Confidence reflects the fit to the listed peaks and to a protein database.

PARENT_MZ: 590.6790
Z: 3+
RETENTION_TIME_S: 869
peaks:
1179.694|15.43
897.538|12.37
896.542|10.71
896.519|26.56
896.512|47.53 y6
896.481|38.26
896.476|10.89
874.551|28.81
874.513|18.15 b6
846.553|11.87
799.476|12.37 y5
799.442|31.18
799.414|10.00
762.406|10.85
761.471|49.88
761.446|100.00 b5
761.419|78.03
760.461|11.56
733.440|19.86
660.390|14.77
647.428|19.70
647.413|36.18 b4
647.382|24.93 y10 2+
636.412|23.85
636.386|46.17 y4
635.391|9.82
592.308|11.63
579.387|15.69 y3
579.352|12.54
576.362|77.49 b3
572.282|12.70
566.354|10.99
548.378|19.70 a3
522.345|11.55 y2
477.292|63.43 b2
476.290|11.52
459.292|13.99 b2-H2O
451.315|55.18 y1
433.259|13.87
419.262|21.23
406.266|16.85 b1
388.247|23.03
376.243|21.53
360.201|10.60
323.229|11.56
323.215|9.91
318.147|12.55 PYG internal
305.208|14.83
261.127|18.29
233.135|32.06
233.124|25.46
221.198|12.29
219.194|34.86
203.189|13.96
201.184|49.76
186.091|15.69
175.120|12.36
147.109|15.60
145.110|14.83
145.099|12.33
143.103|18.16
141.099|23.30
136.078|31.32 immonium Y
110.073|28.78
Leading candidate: (itraq8)-TAVANIPYGGAK(itraq8) [very strong]
Chemical formula: C66[13C]14H132N20[15N]2O22
Theoretical neutral mass: 1769.0297 Da
Precursor mass error: -8.2 ppm
Explained intensity: 39%
Cleavages seen: 11 of 11
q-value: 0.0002
Observed mass: 1769.015 Da

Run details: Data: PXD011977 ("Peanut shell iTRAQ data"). Sample from Arachis hypogaea. Conditions of this sample: run type: fraction series; material: shell; extract: high-pH reversed-phase peptide fraction; itraq channels: mixed treatment conditions. Protein cleavage by trypsin. Instrument: TripleTOF 5600.